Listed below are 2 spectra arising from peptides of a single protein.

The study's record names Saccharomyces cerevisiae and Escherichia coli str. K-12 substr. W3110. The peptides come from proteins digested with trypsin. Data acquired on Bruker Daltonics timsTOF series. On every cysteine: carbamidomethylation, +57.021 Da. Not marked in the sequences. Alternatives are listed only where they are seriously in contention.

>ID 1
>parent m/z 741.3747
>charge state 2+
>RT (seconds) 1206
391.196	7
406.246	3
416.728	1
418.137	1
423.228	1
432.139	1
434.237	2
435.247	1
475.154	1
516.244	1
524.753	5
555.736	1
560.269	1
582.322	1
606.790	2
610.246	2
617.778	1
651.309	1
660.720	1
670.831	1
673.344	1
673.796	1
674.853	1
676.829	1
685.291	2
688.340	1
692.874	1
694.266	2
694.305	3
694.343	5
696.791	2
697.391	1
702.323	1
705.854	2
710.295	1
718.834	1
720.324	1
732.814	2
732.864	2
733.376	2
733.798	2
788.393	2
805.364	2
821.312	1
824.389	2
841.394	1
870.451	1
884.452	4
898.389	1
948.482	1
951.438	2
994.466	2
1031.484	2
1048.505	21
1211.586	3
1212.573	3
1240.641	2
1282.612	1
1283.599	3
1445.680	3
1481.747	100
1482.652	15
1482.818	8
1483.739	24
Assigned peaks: y3 +FTR 423.228; y6 +AAE 694.343; y8 +QE 951.438; y9 +P 1048.505; y9^2 524.753; y10 +Y 1211.586; y11 +A 1282.612; y12^2 +K 705.854; b4 434.237; b7 +PQE 788.393; y9-NH3 1031.484; y9-NH3^2 516.244; a4 406.246; precursor-NH3^2 732.864
Sequence: AKAYPQEAAEFTR
Confidence in the match: 0.99

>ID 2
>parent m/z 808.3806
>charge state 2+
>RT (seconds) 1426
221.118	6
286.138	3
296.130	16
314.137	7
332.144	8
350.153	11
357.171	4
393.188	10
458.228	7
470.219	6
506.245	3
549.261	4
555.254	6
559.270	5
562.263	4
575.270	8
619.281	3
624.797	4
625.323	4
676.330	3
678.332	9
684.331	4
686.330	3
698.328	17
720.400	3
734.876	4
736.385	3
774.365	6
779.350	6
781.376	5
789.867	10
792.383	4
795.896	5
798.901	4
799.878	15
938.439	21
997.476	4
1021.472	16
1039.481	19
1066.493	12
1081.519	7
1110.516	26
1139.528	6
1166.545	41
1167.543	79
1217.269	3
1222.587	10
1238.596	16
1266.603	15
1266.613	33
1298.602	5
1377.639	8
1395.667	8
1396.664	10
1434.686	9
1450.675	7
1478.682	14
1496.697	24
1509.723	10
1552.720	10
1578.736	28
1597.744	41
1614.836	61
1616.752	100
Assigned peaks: y3 +ETT 350.153; y5 +GV 506.245; y7 +TA 678.332; y10 +VGY 997.476; b4 393.188; b6 +PE 619.281; b9 +VGY 938.439; b10 +T 1039.481; b11 +A 1110.516; b12 +G 1167.543; b13 +V 1266.613; b14 +E 1395.667; b14^2 698.328; b15 +T 1496.697; y3-H2O 332.144; y6-H2O 559.270; b10-H2O 1021.472; b12-H2O^2 575.270; b13-H2O^2 624.797; b14-H2O 1377.639; b15-H2O 1478.682; precursor-NH3^2 799.878; internal EVG 286.138; b14 13C 1396.664
Sequence: TPGHPEVGYTAGVETT
Confidence in the match: 0.99

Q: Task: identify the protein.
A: Transketolase 1 (tktA, P27302, Escherichia coli).

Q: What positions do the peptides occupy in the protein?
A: TPGHPEVGYTAGVETT (97-112), AKAYPQEAAEFTR (315-327).

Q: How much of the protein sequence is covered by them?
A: They cover 4% of the protein, 29 of its 663 residues.